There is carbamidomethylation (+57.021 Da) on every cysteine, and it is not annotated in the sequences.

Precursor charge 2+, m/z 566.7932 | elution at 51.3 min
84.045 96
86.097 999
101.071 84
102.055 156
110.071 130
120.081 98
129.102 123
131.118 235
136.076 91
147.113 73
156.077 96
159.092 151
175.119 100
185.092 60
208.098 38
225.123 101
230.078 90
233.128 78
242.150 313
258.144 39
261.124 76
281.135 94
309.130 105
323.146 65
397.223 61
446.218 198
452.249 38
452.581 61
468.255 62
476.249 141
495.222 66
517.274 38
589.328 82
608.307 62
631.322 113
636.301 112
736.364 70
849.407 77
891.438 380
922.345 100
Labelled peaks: 156.077 y1 | 397.223 y3 | 468.255 y4 | 631.322 y5 | 891.438 y7 | 446.218 y7++ | 242.150 b2 | 736.364 b6 | 225.123 b2-NH3 | 233.128 PY-CO internal | 261.124 PY internal | 476.249 YALQ internal | 495.222 PYYA internal | 608.307 PYYAL internal | 84.045 imm(Q-NH3) | 86.097 imm(L/I) | 101.071 imm(Q) | 110.071 imm(H) | 136.076 imm(Y)
Peptide: IQPYYALQH
Posterior probability: 0.98
Mods: none | Monoisotopic mass: 1131.5713 Da | Error: +0.5 ppm | Share of listed intensity explained: 62% | From protein: Dual specificity tyrosine-phosphorylation-regulated kinase 1A (DYRK1A, Q13627) | Protein positions: 468-476 | Protein's organism: Homo sapiens | Measured neutral mass: 1131.572 Da | Stretches of unproven order: I1-Q2, P3-Y4, L7-Q8

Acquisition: Source organism: Homo sapiens. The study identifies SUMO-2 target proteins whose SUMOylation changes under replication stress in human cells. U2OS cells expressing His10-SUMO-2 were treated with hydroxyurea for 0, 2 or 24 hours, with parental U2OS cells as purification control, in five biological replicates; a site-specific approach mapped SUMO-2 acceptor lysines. Sample conditions: strain: U2OS; extract: His10-SUMO-2 conjugate purification (denaturing). The spectra were recorded with HCD fragmentation.